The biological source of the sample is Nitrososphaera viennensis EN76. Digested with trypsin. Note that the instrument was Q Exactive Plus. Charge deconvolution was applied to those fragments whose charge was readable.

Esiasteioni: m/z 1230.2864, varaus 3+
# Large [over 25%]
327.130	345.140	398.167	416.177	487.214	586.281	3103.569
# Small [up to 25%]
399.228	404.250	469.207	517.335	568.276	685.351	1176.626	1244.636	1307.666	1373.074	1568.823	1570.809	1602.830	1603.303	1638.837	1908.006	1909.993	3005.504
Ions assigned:
  327.13 b3-H2O
  345.14 b3
  398.17 b4-H2O
  404.25 y3
  416.18 b4
  469.21 b5-H2O
  487.21 b5
  517.34 y4
  568.28 b6-H2O
  586.28 b6
  685.35 b7
  1244.64 y10
  1568.82 y14
  1908.01 y17
  3103.57 y27
Top hit: [Acetyl]-SNTAAVVEVYFDGLC[Carbamidomethyl]LPKNPGGIAC[Carbamidomethyl]YAYVIKEK
Estimated confidence: fairly confident, 90%
PTMs: acetylation on the N-terminus, carbamidomethylation on C15 and carbamidomethylation on C25
Formula: C167H258N40O50S2
Calculated mass: 3687.8317 Da
Mass error: +1.5 ppm
Species: Nitrososphaera viennensis
Precursor neutral mass: 3687.837 Da